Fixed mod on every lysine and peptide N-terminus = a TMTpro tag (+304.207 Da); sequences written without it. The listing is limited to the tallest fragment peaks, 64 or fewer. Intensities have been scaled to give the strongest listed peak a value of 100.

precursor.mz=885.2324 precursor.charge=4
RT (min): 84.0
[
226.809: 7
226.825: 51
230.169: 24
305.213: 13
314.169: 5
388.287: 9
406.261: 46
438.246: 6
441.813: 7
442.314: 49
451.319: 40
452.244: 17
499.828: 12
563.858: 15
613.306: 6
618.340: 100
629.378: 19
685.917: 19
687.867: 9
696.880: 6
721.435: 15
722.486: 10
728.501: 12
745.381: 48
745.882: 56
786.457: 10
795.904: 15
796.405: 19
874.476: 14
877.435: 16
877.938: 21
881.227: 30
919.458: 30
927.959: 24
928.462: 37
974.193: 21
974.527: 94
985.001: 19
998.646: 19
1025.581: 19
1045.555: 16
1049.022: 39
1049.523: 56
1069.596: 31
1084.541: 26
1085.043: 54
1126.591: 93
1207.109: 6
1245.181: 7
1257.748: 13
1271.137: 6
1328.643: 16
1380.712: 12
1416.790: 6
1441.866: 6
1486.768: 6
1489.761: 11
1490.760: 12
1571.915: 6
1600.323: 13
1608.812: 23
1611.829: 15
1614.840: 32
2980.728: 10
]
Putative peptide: TPDERFPGAVDTYTIEALMQDKK
How sure: very strong
Modifications: only the fixed ones | Formula: C139[13C]21H256N32[15N]6O48S | From protein: Proline--tRNA ligase (proS, Q6MIW2) | Residues: 211-233 | Protein's organism: Bdellovibrio bacteriovorus
Peak labels: 305.213 [intact tag]; 314.169 [int. IEA]; 406.261 [b1]; 442.314 [y2++]; 451.319 [y1]; 452.244 [b5++]; 499.828 [y3++]; 563.858 [y4++]; 618.340 [b3]; 629.378 [y5++]; 685.917 [y6++]; 687.867 [b10++]; 721.435 [y7++]; 745.381 [b11++]; 745.882 [b11++ isotope]; 795.904 [b12++]; 796.405 [b12++ isotope]; 877.435 [b13++]; 877.938 [b13++ isotope]; 927.959 [b14++]; 928.462 [b14++ isotope]; 974.193 [y20+++]; 998.646 [y3]; 1049.022 [b16++]; 1049.523 [b16++ isotope]; 1084.541 [b17++]; 1085.043 [b17++ isotope]; 1257.748 [y5]; 1441.866 [y7]; 1489.761 [b11]; 1490.760 [b11 isotope]

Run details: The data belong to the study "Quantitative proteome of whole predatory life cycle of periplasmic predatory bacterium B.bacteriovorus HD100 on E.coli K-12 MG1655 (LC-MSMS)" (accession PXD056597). The sample analysed here came from Bdellovibrio bacteriovorus HD100. Experimental condition: strain: HD100 and K-12 MG1655; material: cell pellet; genotype: wild type; medium: Ca/HEPES buffer. Enzyme used for proteolysis: trypsin. Note that the instrument was Orbitrap Fusion Lumos.